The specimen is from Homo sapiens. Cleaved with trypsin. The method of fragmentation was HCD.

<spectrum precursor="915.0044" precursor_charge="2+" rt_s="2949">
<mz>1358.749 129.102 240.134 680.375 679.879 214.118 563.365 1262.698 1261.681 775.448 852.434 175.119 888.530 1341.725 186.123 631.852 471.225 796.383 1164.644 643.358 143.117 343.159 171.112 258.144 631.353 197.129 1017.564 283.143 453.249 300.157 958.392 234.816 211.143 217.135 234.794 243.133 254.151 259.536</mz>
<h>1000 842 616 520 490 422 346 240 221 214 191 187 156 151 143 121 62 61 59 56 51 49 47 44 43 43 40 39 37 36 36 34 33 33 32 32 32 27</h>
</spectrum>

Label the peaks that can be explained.
y1 +R 175.119
y4 +FIK 563.365
y6 +PD 775.448
y7 +L 888.530
y8 +E 1017.564
y9 +F 1164.644
y10 +P 1261.681
y10++ 631.353
y11 +P 1358.749
y11++ 679.879
b2 +(carb)-GI 214.118
b3 +E 343.159
y11-NH3 1341.725
b4-H2O 453.249
a2 186.123
internal LP 211.143
internal EK-H2O 240.134
internal IE 243.133
internal EK 258.144
internal PPFE 471.225
y11++ 13C 680.375

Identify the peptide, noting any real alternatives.
(carb)-GIEKPPFELPDFIKR
Confidence: 99%

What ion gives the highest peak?
Identity of m/z 1358.749: y11 - the last 11 residues (PPFELPDFIKR), charge 1+.